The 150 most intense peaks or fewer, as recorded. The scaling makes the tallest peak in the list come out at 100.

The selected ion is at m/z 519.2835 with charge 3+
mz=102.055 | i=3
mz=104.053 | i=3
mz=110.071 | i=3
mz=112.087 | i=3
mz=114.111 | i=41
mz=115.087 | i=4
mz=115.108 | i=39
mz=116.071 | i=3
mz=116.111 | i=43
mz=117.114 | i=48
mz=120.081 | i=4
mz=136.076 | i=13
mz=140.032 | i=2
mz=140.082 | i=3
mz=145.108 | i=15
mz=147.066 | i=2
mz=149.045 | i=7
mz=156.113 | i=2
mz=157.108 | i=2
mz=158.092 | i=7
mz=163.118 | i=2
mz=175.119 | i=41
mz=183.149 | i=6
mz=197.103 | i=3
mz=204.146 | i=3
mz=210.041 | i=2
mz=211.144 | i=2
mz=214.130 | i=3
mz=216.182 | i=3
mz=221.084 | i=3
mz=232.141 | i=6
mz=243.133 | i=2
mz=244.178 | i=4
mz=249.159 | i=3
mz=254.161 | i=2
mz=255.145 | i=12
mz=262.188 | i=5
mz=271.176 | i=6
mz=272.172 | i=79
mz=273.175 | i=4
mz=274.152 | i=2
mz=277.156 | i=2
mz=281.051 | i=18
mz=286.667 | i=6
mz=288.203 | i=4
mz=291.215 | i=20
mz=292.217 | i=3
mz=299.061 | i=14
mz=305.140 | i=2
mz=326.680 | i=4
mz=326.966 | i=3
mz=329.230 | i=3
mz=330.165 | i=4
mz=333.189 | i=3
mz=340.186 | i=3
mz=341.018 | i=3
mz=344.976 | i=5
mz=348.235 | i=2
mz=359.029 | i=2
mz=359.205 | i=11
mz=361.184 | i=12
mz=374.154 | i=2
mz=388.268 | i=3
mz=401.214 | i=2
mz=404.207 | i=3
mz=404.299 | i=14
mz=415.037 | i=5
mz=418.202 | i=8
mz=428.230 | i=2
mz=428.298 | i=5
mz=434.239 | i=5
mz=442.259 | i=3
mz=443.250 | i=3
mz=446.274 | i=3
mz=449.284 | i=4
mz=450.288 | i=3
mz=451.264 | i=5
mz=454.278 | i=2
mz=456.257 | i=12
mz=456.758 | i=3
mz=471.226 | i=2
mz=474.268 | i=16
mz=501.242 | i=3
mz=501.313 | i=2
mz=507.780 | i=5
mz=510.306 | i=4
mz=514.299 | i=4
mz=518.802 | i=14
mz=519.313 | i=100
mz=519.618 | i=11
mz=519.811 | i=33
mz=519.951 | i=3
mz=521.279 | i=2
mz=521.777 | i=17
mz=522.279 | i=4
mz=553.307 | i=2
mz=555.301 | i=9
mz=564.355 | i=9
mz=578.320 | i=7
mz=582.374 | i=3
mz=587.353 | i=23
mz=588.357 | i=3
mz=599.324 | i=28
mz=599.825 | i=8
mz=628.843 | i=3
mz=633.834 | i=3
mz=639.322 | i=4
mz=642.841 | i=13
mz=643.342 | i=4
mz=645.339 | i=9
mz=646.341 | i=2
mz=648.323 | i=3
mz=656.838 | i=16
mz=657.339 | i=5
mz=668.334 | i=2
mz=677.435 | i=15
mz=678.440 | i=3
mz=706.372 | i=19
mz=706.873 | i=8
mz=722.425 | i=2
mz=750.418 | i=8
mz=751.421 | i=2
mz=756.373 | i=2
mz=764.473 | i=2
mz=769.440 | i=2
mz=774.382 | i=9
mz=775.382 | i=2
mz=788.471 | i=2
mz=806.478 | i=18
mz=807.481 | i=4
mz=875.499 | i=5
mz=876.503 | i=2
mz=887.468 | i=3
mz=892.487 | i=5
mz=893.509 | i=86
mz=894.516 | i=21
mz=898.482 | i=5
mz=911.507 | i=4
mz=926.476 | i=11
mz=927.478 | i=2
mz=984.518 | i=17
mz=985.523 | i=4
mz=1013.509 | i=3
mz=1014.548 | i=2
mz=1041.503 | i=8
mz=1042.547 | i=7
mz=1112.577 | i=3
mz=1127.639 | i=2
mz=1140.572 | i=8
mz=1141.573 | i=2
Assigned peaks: y1 at 175.119, y2 at 272.172, y3 at 401.214, y4 at 514.299, y5 at 645.339, y6 at 774.382, y7 at 887.468, y8 at 984.518, y10²⁺ at 599.324, y11²⁺ at 656.838, b1 at 244.178, b2 at 359.205, b4²⁺ at 286.667, b7 at 911.507, b7²⁺ at 456.257, b8 at 1042.547, b8²⁺ at 521.777, b9²⁺ at 578.320, b10²⁺ at 642.841, y1-H2O at 157.108, y1-NH3 at 158.092, y2-H2O at 254.161, y2-NH3 at 255.145, y6-H2O at 756.373, y11-NH3²⁺ at 648.323, b4-NH3 at 555.301, b5-NH3²⁺ at 326.680, b10-H2O²⁺ at 633.834, a1 at 216.182, a8 at 1014.548, internal PL-CO at 183.149, internal PL at 211.144, internal GR at 214.130, internal LE at 243.133, internal PLE at 340.186, internal PLEM at 471.226, immonium E at 102.055, immonium M at 104.053, immonium R-NH3 at 112.087, cleaved tag at 145.108, reporter at 114.111, reporter at 115.108, reporter at 116.111, reporter at 117.114, y2 isotope at 273.175, b7²⁺ isotope at 456.758, b8²⁺ isotope at 522.279, y10²⁺ isotope at 599.825, b10²⁺ isotope at 643.342, y5 isotope at 646.341, y11²⁺ isotope at 657.339, y6 isotope at 775.382, y8 isotope at 985.523
Putative peptide: [iTRAQ4plex]-VN[Deamidated]GRPLEMIEPR (0.99)
Matched intensity: 44%; Bonds covered: 10 of 11; From protein: Small ribosomal subunit protein uS9 (Rps16, P14131); Residues: 34-45

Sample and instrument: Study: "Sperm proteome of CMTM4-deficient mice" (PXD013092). The sample under study is from Mus musculus. Sample details: material: sperm; itraq mix: Cmtm4 knockout and wild type. Protein cleavage by trypsin. The instrument used was Q Exactive.